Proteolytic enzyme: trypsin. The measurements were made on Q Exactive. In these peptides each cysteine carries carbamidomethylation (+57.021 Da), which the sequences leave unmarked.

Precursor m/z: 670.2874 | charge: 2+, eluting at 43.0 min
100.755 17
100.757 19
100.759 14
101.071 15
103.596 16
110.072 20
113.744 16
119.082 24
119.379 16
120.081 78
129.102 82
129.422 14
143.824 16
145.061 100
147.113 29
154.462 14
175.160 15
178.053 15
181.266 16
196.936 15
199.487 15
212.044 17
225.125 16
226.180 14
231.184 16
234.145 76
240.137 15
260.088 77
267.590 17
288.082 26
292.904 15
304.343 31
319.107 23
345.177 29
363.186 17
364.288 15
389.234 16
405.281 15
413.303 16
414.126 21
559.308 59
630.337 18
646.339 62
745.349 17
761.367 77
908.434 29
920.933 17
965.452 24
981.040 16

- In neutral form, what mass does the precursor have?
  Taking the proton mass 1.00728 off the m/z and then multiplying by 2 gives 1338.560 Da.

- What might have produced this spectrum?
  SGDDGFDSPVESK 0.99

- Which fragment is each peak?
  {"imm(F)": 120.081, "y1-H2O": 129.102, "b2": 145.061, "y1": 147.113, "y2": 234.145, "b3": 260.088, "int. GDD": 288.082, "y3-H2O": 345.177, "y3": 363.186, "b5-H2O": 414.126, "y5": 559.308, "y6": 646.339, "y7": 761.367, "y8": 908.434, "y9": 965.452}

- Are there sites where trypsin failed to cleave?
  No missed sites.